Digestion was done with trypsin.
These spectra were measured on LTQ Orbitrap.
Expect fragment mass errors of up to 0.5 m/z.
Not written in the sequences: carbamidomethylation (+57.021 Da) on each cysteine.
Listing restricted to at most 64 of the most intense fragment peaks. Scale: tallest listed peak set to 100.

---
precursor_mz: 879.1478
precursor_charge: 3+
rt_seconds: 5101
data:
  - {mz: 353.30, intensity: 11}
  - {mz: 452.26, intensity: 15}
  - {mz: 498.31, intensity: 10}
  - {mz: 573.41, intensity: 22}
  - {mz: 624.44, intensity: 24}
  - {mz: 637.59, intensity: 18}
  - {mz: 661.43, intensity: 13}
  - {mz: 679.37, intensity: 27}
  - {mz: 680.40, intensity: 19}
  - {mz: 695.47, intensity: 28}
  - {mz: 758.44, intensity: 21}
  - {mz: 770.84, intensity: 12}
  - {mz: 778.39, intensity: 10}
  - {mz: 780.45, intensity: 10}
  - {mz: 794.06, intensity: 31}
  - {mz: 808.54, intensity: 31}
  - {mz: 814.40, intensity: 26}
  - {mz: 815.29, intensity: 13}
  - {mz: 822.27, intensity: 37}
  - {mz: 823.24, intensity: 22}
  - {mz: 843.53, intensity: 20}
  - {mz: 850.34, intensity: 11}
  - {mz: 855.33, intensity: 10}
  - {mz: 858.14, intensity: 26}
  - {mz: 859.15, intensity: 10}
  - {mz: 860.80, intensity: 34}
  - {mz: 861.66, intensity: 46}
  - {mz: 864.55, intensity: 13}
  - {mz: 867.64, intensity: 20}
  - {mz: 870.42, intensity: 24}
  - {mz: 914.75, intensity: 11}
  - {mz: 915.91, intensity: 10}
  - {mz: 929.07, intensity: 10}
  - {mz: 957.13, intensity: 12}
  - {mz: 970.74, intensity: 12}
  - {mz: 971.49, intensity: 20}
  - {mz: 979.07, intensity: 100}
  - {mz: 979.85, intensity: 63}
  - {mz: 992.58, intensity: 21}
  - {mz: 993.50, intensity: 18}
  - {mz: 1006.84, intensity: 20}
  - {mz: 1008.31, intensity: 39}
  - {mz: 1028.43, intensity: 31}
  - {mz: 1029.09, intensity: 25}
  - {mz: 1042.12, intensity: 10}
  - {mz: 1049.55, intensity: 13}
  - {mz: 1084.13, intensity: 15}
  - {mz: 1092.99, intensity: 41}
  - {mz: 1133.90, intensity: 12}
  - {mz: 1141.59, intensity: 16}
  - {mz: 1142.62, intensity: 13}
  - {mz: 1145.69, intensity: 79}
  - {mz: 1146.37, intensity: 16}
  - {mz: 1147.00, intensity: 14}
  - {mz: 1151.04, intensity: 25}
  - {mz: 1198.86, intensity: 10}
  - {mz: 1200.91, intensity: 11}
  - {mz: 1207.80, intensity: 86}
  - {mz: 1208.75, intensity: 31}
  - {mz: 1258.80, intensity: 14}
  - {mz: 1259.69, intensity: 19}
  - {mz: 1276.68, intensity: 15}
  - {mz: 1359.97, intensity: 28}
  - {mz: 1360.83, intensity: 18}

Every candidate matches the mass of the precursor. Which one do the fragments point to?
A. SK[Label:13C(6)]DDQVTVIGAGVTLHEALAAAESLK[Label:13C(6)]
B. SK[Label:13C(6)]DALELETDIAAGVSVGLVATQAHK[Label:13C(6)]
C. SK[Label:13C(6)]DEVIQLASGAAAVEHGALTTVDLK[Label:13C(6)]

Result: A, SK[Label:13C(6)]DDQVTVIGAGVTLHEALAAAESLK[Label:13C(6)].

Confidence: 99%
Explained peaks: {"979.07": "y20++", "1207.80": "y24++", "1145.69": "y11+", "1092.99": "y22++", "822.27": "y17++", "808.54": "y8+", "794.06": "y16++", "1028.43": "y21++", "695.47": "y7+", "679.37": "b6+", "814.40": "b16++", "624.44": "y6+", "573.41": "y11++", "758.44": "y15++", "992.58": "b9+", "1006.84": "b20++", "1276.68": "b13+", "452.26": "b4+", "1258.80": "y12+", "661.43": "b6-H2O+", "1049.55": "b10+", "914.75": "b18++", "353.30": "y3+", "780.45": "b7+", "1042.12": "b21++", "1198.86": "y24-H2O++"}